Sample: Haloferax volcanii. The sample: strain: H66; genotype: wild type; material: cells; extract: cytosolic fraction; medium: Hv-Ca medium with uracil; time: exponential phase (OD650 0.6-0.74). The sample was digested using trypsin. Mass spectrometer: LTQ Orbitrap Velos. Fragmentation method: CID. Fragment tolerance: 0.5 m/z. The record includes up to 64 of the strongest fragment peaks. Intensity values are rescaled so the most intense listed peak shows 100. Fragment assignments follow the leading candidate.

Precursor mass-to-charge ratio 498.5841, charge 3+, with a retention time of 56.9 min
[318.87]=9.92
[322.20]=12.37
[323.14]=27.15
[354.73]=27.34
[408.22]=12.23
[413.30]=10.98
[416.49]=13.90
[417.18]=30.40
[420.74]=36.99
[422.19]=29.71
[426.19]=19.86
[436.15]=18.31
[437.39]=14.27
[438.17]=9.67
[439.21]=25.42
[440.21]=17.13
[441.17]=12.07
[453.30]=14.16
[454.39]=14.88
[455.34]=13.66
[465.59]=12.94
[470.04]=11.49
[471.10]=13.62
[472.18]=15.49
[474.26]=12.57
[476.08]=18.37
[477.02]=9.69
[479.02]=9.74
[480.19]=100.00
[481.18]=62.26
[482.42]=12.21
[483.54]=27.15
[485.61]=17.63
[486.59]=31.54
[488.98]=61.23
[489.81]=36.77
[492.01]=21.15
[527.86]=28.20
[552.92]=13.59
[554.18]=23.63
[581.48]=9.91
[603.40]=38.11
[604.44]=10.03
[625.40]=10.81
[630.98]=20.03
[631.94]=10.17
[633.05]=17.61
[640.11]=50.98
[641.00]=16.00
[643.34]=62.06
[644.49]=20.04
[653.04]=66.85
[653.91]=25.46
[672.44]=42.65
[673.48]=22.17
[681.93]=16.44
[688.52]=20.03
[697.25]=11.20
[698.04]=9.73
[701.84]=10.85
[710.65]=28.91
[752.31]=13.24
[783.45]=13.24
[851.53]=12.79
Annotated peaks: 480.19 y4; 643.34 y5; 422.19 y7++; 644.49 y5 isotope; 426.19 b8++; 752.31 b7; 851.53 b8
Likeliest peptide: HAVIDDTVYSFAR (probable, 90%)
PTMs: none; Formula: C67H100N18O21; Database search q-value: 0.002; Observed mass: 1492.730 Da; Order not shown by the fragments: H1-D6, S10-R13